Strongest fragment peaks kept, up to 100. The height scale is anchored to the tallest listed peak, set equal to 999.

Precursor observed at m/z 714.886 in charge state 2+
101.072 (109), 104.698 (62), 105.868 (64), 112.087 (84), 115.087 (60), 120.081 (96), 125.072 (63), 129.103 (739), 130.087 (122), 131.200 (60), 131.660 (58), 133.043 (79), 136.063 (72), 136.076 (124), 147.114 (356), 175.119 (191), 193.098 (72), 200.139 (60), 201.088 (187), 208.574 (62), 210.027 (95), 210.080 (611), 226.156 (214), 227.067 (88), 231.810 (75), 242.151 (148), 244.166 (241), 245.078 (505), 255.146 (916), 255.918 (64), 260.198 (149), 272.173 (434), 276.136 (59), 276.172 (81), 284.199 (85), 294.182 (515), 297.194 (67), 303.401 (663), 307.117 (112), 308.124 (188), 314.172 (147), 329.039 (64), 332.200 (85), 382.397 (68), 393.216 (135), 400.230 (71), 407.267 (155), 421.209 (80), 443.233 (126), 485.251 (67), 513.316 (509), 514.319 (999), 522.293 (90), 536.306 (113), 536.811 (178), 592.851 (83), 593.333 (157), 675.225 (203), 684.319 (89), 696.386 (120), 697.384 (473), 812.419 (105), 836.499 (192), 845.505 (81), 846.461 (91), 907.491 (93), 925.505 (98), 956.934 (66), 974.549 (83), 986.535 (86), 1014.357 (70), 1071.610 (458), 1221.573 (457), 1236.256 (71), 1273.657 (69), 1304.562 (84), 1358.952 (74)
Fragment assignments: {"y1-H2O": 129.103, "y1-NH3": 130.087, "y1": 147.114, "b2-H2O": 227.067, "b2": 245.078, "y2": 260.198, "y9²⁺": 536.306, "y10²⁺": 592.851, "y7": 846.461, "y8": 974.549, "y9": 1071.610}
Rank 1: EDIPKEEAEKLK
Reliability: 90%
Alternative assignments: none in contention
Chemical formula: C62H105N15O23
Share of listed intensity explained: 20%
Order not shown by the fragments: E1-D2, E6-K10

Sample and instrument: Source species: Drosophila melanogaster. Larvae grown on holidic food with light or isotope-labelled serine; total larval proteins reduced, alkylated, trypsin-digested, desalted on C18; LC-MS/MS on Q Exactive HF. Digestion enzyme: trypsin. Dissociation method: HCD.